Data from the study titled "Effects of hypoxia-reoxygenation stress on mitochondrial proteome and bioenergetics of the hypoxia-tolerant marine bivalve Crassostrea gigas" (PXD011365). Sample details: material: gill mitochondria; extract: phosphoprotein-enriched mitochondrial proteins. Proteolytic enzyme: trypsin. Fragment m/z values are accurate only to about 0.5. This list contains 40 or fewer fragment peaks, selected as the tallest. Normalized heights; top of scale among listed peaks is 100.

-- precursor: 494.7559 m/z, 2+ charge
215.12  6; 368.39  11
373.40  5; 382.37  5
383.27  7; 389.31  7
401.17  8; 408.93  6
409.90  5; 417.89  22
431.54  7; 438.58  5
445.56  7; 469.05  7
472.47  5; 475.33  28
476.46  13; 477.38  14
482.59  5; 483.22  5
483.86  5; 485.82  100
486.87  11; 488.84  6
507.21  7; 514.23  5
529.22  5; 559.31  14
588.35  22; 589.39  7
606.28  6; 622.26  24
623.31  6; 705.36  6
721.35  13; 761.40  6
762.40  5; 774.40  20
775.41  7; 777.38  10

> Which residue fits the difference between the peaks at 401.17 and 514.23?
The gap is 113.06, which matches leucine or isoleucine (L/I), residue mass 113.08.

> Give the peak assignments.
475.33 (y4), 588.35 (y5), 774.40 (y7), 215.12 (b2), 401.17 (b4), 514.23 (b5), 485.82 (precursor-H2O²⁺), 589.39 (y5 isotope), 775.41 (y7 isotope)

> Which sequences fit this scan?
1. VDGELSNVR | very strong, 99%

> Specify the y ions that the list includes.
y4, y5 and y7.

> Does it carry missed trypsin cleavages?
None.

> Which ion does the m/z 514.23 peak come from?
m/z 514.23 is labelled b5, which refers to the first 5 residues (VDGEL), charge 1+.